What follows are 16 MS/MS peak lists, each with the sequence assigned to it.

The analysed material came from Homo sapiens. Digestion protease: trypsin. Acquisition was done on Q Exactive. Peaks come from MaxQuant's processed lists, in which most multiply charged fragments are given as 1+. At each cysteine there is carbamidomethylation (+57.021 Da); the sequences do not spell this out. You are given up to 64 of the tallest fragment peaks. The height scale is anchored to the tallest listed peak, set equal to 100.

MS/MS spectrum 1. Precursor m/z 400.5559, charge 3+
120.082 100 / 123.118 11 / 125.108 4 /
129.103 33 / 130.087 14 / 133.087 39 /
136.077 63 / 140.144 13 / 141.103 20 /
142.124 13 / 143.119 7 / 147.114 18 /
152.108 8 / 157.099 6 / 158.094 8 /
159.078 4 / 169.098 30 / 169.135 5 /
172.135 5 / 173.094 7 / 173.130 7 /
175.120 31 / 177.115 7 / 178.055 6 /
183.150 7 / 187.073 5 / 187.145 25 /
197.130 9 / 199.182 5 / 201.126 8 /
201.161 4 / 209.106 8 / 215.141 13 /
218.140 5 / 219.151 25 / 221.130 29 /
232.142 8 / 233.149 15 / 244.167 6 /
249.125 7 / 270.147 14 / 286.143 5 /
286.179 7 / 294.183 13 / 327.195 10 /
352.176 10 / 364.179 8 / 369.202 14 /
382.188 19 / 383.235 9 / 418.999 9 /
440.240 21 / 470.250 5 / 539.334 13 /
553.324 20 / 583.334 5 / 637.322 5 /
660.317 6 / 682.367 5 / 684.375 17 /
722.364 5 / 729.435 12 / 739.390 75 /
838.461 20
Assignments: 120.082 = imm(F) | 158.094 = y1-NH3 | 175.120 = y1 | 187.145 = a2 | 197.130 = b2-H2O | 215.141 = b2 | 232.142 = y2 | 286.143 = VGE internal | 352.176 = y3-NH3 | 369.202 = y3 | 440.240 = y4 | 553.324 = y5 | 682.367 = y6 | 722.364 = y7-NH3 | 739.390 = y7 | 838.461 = y8
Sequence: LTFVGELAHGR (confidence 99%)
Precursor error: +0.0 ppm; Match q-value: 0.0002; Residues whose order the peaks leave open: L1-T2

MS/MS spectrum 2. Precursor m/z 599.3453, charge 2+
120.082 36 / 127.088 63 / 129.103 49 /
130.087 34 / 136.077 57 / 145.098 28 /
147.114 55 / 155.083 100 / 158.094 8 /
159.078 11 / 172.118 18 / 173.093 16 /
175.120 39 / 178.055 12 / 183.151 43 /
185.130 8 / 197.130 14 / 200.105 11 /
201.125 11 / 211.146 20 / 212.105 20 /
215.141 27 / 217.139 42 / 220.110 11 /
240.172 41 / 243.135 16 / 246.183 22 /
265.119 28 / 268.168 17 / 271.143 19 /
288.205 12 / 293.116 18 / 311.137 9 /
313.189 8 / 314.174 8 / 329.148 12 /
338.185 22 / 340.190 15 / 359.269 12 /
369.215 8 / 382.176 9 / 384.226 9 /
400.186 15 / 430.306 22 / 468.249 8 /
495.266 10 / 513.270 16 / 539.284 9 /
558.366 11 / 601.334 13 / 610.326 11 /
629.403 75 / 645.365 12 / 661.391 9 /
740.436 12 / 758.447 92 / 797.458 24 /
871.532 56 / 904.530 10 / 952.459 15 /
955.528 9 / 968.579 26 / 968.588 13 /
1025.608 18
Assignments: 129.103 = y1-H2O | 130.087 = y1-NH3 | 145.098 = a2 | 147.114 = y1 | 155.083 = b2-H2O | 173.093 = b2 | 212.105 = b3-H2O | 246.183 = y2 | 268.168 = GPL internal | 271.143 = AQA internal | 311.137 = EAQ-H2O internal | 313.189 = QAL internal | 314.174 = LEA internal | 329.148 = EAQ internal | 340.190 = PLE internal | 359.269 = y3 | 369.215 = TGPL internal | 384.226 = AQAL internal | 400.186 = EAQA internal | 430.306 = y4 | 539.284 = PLEAQ internal | 558.366 = y5 | 610.326 = PLEAQA internal | 629.403 = y6 | 740.436 = y7-H2O | 758.447 = y7 | 871.532 = y8 | 968.579 = y9 | 1025.608 = y10
Sequence: ATGPLEAQALVK (confidence 99%)
Precursor error: -0.4 ppm; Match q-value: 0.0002; Residues whose order the peaks leave open: A1-T2

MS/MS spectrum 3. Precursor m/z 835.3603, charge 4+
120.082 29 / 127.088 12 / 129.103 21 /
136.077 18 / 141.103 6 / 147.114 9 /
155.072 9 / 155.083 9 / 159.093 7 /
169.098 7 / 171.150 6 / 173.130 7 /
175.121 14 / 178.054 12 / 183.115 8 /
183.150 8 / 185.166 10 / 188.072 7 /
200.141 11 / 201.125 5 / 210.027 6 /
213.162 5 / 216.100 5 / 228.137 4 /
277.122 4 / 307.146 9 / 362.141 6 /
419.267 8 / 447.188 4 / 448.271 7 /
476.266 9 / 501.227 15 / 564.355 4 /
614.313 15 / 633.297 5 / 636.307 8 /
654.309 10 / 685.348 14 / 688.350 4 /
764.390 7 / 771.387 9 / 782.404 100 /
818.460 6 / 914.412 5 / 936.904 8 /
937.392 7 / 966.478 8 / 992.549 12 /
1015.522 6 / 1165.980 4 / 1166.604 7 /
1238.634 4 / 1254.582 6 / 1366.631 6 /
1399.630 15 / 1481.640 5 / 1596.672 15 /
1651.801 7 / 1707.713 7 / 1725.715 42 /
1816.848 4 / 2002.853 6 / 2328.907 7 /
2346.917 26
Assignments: 120.082 = imm(F) | 127.088 = a2 | 129.103 = y1-H2O | 141.103 = PA-CO internal | 147.114 = y1 | 155.083 = b2 | 169.098 = PA internal | 277.122 = EF internal | 307.146 = y2 | 476.266 = PAIGH internal | 501.227 = y4 | 614.313 = y5 | 685.348 = y6 | 782.404 = y7 | 936.904 = b16++ | 992.549 = y9 | 1481.640 = b13 | 1596.672 = b14 | 1707.713 = b15-H2O | 1725.715 = b15 | 2328.907 = b20-H2O | 2346.917 = b20
Sequence: GPPQQHGHHNEFDDEFEDDDPLPAIGHCK (confidence 90%)
Precursor error: +0.1 ppm; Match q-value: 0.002; Residues whose order the peaks leave open: G1-P2, P3-D13, E17-D20, P21-L22, G26-H27

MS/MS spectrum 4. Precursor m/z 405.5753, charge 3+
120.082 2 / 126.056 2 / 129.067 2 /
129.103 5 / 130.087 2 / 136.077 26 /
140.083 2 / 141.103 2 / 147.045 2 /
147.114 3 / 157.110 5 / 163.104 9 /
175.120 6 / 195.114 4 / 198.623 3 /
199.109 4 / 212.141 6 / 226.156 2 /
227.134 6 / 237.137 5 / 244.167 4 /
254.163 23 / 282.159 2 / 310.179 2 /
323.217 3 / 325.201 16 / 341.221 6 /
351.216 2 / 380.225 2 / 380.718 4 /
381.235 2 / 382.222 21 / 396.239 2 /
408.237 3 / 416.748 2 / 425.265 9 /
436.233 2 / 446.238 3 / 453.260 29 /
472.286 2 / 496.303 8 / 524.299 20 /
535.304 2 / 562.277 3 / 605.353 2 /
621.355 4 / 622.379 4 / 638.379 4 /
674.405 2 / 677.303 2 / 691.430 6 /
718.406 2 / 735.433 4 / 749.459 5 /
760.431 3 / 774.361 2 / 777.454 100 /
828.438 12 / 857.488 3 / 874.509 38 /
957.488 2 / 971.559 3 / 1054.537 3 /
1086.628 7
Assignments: 129.103 = y1-H2O | 130.087 = y1-NH3 | 147.114 = y1 | 157.110 = b2++ | 226.156 = y2-H2O | 244.167 = y2 | 341.221 = y3 | 621.355 = b6 | 857.488 = b9-NH3 | 874.509 = b9 | 971.559 = b10
Sequence: RRPGPGPGVPPK (confidence 90%)
Precursor error: -0.2 ppm; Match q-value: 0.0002; Residues whose order the peaks leave open: P3-G6, P7-V9

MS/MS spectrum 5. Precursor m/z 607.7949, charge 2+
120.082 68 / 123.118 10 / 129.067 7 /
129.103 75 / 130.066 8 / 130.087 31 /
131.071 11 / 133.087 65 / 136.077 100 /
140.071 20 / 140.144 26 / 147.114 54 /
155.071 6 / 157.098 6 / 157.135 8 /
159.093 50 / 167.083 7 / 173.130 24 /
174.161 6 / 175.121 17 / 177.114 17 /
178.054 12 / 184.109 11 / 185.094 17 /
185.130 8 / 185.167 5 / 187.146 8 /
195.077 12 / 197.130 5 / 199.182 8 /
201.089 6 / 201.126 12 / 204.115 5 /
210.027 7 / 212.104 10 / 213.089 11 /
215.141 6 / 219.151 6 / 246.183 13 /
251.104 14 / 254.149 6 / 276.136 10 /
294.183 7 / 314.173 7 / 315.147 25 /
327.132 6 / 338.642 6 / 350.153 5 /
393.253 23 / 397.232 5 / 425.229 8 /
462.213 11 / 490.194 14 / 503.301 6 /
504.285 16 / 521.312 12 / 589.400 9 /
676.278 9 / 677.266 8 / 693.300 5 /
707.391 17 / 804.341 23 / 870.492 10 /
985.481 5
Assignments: 120.082 = imm(F) | 129.103 = y1-H2O | 130.087 = y1-NH3 | 136.077 = imm(Y) | 147.114 = y1 | 159.093 = imm(W) | 212.104 = b2-H2O | 213.089 = b2-NH3 | 246.183 = y2 | 276.136 = QF internal | 315.147 = WQ internal | 327.132 = b3-H2O | 350.153 = YW internal | 393.253 = y3 | 490.194 = b4-H2O | 503.301 = y4-H2O | 504.285 = y4-NH3 | 521.312 = y4 | 676.278 = b5-H2O | 677.266 = b5-NH3 | 707.391 = y5 | 804.341 = b6-H2O | 985.481 = y7
Sequence: QTDYWQFVK (confidence 99%)
Precursor error: -1.3 ppm; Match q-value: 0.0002; Residues whose order the peaks leave open: Q1-T2, D3-Y4

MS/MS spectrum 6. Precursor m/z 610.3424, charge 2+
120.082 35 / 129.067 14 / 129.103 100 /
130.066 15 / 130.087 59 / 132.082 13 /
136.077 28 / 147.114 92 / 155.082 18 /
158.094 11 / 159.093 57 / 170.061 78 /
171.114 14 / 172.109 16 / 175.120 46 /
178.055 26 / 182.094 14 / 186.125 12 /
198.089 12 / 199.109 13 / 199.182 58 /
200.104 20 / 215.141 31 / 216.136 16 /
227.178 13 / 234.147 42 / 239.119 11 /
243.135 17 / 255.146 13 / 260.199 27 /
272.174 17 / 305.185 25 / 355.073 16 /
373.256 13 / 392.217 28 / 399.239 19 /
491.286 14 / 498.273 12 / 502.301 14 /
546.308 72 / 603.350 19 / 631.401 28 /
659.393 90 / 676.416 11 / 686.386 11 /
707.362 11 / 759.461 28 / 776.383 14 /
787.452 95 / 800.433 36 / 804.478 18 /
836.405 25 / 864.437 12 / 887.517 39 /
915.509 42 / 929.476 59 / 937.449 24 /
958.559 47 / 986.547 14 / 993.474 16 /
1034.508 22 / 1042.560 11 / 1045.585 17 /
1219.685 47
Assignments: 120.082 = imm(F) | 129.103 = y1-H2O | 130.087 = y1-NH3 | 147.114 = y1 | 216.136 = y2-H2O | 234.147 = y2 | 305.185 = y3 | 399.239 = b3 | 546.308 = b4 | 631.401 = a5 | 659.393 = b5 | 759.461 = a6 | 787.452 = b6 | 887.517 = a7 | 915.509 = b7 | 958.559 = a8 | 986.547 = b8 | 1045.585 = y9-H2O | 1219.685 = parent
Sequence: RLEFLQQASK (confidence 99%)
Precursor error: -1.5 ppm; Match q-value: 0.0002; Residues whose order the peaks leave open: R1-E3

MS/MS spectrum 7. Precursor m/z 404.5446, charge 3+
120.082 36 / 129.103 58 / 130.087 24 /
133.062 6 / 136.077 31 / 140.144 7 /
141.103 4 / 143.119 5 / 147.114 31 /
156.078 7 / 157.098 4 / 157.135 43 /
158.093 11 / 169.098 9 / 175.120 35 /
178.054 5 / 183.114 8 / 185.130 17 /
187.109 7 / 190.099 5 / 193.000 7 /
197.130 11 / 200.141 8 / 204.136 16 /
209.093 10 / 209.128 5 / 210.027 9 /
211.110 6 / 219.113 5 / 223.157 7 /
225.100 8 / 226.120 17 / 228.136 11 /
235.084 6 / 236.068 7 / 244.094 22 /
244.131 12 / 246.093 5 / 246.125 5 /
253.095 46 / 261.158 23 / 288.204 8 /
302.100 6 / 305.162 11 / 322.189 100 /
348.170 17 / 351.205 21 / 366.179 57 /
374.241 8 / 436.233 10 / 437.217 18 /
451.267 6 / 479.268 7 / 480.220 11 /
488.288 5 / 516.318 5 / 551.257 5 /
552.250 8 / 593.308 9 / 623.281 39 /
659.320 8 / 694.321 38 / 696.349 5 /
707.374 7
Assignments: 129.103 = y1-H2O | 130.087 = y1-NH3 | 147.114 = y1 | 211.110 = b2-H2O | 244.131 = y2-NH3 | 261.158 = y2 | 348.170 = b3-H2O | 366.179 = b3 | 374.241 = y3 | 451.267 = a4 | 479.268 = b4 | 488.288 = y4 | 593.308 = b5
Sequence: LDHINMNLNK (confidence 99%)
Precursor error: -0.7 ppm; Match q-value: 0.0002; Residues whose order the peaks leave open: L1-H3

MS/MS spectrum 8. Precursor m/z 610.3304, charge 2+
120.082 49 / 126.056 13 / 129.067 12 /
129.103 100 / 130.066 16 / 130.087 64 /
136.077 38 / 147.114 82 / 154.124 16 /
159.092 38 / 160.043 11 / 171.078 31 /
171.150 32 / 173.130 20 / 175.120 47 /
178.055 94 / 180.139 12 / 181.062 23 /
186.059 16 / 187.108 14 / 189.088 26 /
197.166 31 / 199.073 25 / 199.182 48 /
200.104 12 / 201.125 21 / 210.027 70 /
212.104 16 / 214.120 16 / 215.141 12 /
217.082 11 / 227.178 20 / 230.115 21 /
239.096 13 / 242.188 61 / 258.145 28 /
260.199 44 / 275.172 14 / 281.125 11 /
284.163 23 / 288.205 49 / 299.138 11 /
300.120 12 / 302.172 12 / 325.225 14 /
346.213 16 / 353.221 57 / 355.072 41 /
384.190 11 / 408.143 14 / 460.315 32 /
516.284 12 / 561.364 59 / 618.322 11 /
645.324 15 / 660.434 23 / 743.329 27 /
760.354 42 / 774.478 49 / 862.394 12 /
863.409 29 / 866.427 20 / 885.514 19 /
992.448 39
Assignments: 129.103 = y1-H2O | 130.087 = y1-NH3 | 147.114 = y1 | 189.088 = a2 | 199.073 = b2-H2O | 217.082 = b2 | 242.188 = y2-H2O | 260.199 = y2 | 284.163 = TSL-H2O internal | 300.120 = b3-H2O | 302.172 = TSL internal | 460.315 = y4 | 561.364 = y5 | 660.434 = y6 | 743.329 = b7-NH3 | 760.354 = b7 | 774.478 = y7 | 885.514 = y8-NH3
Sequence: ESTQNVTSLLK (confidence 99%)
Precursor error: +0.5 ppm; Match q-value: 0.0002; Residues whose order the peaks leave open: E1-S2, T3-Q4, S8-L9

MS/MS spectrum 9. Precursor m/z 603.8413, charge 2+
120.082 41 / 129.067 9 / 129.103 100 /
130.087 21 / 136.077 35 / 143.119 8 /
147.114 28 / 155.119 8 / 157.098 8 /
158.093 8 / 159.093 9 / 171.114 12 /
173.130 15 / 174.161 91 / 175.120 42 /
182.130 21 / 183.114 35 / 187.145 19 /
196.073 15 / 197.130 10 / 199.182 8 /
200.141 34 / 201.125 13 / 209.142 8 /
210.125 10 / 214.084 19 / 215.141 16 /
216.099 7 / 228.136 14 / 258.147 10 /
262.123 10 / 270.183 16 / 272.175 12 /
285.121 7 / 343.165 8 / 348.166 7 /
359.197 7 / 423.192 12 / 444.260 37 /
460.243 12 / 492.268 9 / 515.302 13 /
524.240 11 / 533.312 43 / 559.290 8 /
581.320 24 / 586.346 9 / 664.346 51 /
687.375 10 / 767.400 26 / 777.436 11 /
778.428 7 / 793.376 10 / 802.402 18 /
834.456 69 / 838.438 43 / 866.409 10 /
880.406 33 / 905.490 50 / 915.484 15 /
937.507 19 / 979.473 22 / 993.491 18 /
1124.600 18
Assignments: 129.103 = a2 | 157.098 = b2 | 158.093 = y1-NH3 | 159.093 = imm(W) | 175.120 = y1 | 270.183 = b3 | 444.260 = y4 | 581.320 = y5 | 767.400 = y6 | 838.438 = y7 | 937.507 = y8
Sequence: VGIVAWHPTAR (confidence 99%)
Precursor error: +0.9 ppm; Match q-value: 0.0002; Residues whose order the peaks leave open: V1-G2, P8-A10

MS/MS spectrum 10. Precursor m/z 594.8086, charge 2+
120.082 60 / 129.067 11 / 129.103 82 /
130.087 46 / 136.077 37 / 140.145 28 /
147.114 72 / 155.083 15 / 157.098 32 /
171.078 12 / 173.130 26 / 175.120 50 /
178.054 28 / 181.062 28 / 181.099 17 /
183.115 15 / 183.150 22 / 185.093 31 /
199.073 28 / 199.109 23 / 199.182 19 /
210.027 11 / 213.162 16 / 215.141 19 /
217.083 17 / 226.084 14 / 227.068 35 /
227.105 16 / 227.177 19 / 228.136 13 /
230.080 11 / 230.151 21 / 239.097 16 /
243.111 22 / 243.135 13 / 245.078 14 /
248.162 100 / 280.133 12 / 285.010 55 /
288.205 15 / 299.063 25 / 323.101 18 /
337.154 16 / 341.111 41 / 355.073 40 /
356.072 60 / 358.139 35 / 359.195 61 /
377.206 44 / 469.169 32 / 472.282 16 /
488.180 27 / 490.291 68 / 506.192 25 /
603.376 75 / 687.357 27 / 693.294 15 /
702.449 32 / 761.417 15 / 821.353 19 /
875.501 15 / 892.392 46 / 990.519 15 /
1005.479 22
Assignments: 129.103 = y1-H2O | 130.087 = y1-NH3 | 147.114 = y1 | 217.083 = a2 | 227.068 = b2-H2O | 230.151 = y2-H2O | 245.078 = b2 | 248.162 = y2 | 341.111 = b3-H2O | 358.139 = DNQ internal | 359.195 = y3-H2O | 377.206 = y3 | 469.169 = b4-H2O | 472.282 = y4-H2O | 490.291 = y4 | 603.376 = y5 | 702.449 = y6
Sequence: EDNQVLLETK (confidence 99%)
Precursor error: -0.6 ppm; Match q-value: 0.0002; Residues whose order the peaks leave open: E1-D2, N3-Q4

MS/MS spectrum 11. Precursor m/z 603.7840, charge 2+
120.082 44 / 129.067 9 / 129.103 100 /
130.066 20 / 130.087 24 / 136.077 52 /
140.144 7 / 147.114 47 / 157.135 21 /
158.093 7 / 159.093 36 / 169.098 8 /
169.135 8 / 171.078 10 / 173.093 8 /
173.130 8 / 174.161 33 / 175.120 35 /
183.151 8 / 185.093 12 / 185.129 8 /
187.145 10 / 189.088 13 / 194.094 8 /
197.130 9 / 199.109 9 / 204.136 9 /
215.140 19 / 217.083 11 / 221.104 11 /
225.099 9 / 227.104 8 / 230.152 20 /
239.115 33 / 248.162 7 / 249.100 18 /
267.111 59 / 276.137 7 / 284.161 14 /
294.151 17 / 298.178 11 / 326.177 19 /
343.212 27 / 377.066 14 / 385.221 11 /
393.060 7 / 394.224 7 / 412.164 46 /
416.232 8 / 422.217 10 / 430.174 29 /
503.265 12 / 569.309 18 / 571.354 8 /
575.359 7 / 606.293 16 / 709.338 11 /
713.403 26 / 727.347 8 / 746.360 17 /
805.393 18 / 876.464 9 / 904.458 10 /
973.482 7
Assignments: 129.103 = y1-H2O | 130.087 = y1-NH3 | 136.077 = imm(Y) | 147.114 = y1 | 159.093 = imm(W) | 230.152 = y2-CH4SO | 239.115 = a2 | 249.100 = b2-H2O | 267.111 = b2 | 276.137 = y2-H2O | 294.151 = y2 | 298.178 = PLS internal | 412.164 = b3-H2O | 416.232 = y3-CH4SO | 430.174 = b3 | 503.265 = y4-CH4SO | 709.338 = b6-H2O | 713.403 = y6-CH4SO | 727.347 = b6 | 876.464 = y7-CH4SO
Sequence: HEYPLSWM(ox)K (confidence 99%)
Precursor error: -0.4 ppm; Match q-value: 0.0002; Residues whose order the peaks leave open: H1-E2, P4-S6

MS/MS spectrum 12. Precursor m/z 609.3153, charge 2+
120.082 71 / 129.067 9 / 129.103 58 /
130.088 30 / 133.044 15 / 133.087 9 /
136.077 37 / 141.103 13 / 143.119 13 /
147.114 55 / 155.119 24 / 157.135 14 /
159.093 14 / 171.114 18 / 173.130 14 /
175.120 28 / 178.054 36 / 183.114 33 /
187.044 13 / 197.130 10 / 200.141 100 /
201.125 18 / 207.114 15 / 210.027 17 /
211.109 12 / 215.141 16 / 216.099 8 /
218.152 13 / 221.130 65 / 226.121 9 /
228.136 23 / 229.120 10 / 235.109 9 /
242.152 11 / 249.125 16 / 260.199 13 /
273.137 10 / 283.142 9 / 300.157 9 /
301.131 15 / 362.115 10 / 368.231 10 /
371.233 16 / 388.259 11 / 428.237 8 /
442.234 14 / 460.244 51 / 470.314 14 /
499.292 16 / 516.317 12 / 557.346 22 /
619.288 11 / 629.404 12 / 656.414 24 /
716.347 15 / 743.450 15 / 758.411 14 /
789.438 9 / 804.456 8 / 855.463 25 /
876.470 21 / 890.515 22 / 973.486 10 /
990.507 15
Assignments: 129.103 = y1-H2O | 130.088 = y1-NH3 | 133.044 = imm(C(cam)) | 147.114 = y1 | 200.141 = a2 | 211.109 = b2-NH3 | 228.136 = b2 | 260.199 = y2 | 362.115 = NSC internal | 371.233 = y3-NH3 | 388.259 = y3 | 499.292 = y4-NH3 | 516.317 = y4 | 629.404 = y5 | 789.438 = y6 | 876.470 = y7 | 973.486 = y8-NH3 | 990.507 = y8
Sequence: NLNSCLQQLK (confidence 90%)
Precursor error: -6.0 ppm; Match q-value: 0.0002; Residues whose order the peaks leave open: N1-L2

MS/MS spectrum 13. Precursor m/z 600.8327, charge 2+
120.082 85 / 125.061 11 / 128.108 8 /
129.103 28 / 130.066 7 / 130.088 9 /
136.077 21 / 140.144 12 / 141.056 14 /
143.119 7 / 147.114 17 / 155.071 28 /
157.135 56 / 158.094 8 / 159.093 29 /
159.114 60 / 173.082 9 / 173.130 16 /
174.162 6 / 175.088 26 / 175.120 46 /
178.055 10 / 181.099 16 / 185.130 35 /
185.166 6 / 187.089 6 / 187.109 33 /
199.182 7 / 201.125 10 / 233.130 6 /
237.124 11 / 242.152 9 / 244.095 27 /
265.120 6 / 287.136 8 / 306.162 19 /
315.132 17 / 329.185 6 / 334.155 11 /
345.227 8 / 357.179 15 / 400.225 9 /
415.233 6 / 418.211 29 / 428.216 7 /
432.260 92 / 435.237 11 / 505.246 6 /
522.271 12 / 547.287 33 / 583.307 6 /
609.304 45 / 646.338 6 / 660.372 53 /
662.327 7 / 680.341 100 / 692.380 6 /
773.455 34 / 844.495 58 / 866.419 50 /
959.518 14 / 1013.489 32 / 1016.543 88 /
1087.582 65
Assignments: 157.135 = a2 | 158.094 = y1-NH3 | 175.120 = y1 | 185.130 = b2 | 242.152 = b3 | 244.095 = AGD internal | 315.132 = AGDA internal | 329.185 = a4 | 345.227 = y3 | 357.179 = b4 | 400.225 = a5 | 415.233 = y4-NH3 | 428.216 = b5 | 432.260 = y4 | 547.287 = y5 | 660.372 = y6 | 773.455 = y7 | 844.495 = y8 | 959.518 = y9 | 1016.543 = y10 | 1087.582 = y11
Sequence: IAGDALLDSGIR (confidence 99%)
Precursor error: -0.1 ppm; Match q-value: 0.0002; Residues whose order the peaks leave open: G10-I11

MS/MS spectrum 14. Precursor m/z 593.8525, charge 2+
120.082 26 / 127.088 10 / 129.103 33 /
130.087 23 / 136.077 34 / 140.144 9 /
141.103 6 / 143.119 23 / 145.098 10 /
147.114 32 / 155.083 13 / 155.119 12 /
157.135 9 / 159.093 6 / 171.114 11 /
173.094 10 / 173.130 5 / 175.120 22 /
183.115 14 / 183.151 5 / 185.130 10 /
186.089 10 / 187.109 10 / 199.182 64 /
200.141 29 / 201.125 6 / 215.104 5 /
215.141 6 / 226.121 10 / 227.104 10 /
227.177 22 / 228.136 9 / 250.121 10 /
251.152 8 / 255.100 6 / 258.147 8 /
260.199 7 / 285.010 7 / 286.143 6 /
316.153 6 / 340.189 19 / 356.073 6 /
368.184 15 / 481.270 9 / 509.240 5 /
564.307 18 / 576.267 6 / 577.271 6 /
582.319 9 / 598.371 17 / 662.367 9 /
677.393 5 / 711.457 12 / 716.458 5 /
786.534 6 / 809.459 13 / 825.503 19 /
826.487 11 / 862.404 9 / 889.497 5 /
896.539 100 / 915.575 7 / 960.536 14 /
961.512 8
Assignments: 175.120 = y1 | 199.182 = a2 | 227.177 = b2 | 598.371 = y5-CH4SO | 662.367 = y5 | 711.457 = y6-CH4SO | 825.503 = y7-CH4SO | 889.497 = y7 | 896.539 = y8-CH4SO | 960.536 = y8
Sequence: LIANLNM(ox)LLR (confidence 90%)
Precursor error: +0.1 ppm; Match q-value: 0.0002; Residues whose order the peaks leave open: N4-L5, N6-L9

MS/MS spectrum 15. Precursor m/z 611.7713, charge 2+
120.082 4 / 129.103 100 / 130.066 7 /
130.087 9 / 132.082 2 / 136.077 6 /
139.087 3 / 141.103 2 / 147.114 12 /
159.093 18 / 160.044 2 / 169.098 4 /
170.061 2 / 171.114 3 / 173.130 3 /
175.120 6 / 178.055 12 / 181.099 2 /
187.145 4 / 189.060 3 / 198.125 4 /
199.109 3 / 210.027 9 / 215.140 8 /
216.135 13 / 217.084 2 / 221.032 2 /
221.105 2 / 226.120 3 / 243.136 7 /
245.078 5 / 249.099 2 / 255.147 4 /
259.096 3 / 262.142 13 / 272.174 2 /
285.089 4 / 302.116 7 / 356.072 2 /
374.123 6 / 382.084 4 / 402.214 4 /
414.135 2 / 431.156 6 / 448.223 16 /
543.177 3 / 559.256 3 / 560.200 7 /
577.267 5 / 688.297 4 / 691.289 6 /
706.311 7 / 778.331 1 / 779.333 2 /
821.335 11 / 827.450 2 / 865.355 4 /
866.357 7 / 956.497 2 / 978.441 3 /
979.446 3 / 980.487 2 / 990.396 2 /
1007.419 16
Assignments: 129.103 = y1-H2O | 130.087 = y1-NH3 | 147.114 = y1 | 159.093 = imm(W) | 198.125 = b2-H2O | 199.109 = b2-NH3 | 216.135 = b2 | 262.142 = y2 | 374.123 = DEE internal | 402.214 = b3 | 431.156 = WDE internal | 448.223 = y3 | 559.256 = y4-H2O | 560.200 = WDEE internal | 577.267 = y4 | 688.297 = y5-H2O | 706.311 = y5 | 821.335 = y6 | 990.396 = y7-NH3 | 1007.419 = y7
Sequence: SKWDEEWDK (confidence 99%)
Precursor error: -1.8 ppm; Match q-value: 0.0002; Residues whose order the peaks leave open: S1-K2

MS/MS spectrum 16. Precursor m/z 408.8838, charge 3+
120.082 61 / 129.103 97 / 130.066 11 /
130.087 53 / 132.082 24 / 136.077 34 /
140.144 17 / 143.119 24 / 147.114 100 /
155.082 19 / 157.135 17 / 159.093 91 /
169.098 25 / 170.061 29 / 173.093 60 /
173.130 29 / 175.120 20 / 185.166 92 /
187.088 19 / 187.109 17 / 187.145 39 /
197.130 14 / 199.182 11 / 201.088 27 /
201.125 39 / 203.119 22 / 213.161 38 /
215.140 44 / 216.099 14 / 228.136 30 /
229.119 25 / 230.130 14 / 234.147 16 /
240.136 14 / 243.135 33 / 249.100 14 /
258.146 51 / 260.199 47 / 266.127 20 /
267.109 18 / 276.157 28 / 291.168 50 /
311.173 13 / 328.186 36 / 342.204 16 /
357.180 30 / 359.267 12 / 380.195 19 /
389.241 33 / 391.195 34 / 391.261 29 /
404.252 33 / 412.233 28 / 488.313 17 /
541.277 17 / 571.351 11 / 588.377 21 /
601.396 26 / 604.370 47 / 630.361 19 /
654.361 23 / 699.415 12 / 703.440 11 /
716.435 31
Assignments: 129.103 = y1-H2O | 130.087 = y1-NH3 | 147.114 = y1 | 159.093 = imm(W) | 173.093 = a2 | 201.088 = b2 | 258.146 = y2-NH3 | 380.195 = LEH internal | 412.233 = y3 | 541.277 = y4 | 654.361 = y5
Sequence: AELAWLEHQK (confidence 99%)
Precursor error: -0.2 ppm; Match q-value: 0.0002; Residues whose order the peaks leave open: A1-E2, L3-W5, H8-Q9